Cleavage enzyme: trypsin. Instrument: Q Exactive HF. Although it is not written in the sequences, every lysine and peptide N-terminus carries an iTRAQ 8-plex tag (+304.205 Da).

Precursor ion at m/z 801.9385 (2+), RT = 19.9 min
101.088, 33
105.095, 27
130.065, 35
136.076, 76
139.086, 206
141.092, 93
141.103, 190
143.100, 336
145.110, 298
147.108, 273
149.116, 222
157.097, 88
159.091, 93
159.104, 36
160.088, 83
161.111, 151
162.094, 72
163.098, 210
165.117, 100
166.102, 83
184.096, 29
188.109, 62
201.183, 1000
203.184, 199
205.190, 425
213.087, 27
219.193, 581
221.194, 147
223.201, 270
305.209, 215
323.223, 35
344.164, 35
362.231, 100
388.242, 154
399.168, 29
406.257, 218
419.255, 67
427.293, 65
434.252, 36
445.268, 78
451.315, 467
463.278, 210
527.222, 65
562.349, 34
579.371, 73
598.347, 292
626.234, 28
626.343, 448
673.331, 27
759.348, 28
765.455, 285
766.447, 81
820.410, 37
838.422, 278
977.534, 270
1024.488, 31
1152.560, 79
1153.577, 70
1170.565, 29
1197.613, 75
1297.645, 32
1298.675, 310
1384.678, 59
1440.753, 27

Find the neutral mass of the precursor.
Subtract 1.00728 from the m/z and multiply the result by 2: 1601.862 Da.

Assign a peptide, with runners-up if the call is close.
TGYPDWQK (prob. 0.99)

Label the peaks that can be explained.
{"y1+": 451.315, "b3+": 626.343, "a3+": 598.347, "y3+": 765.455, "b5+": 838.422, "y5+": 977.534, "b1+": 406.257, "whole tag": 305.209, "b2+": 463.278, "imm. W": 159.091, "b7+": 1152.560, "b2-H2O+": 445.268, "imm. Y": 136.076, "y7+": 1197.613, "y2+": 579.371, "internal-PDWQ": 527.222, "b5-H2O+": 820.410, "y2-NH3+": 562.349, "b6+": 1024.488}

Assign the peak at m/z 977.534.
The peak at m/z 977.534 is y5+: the last 5 residues (PDWQK), charge 1+.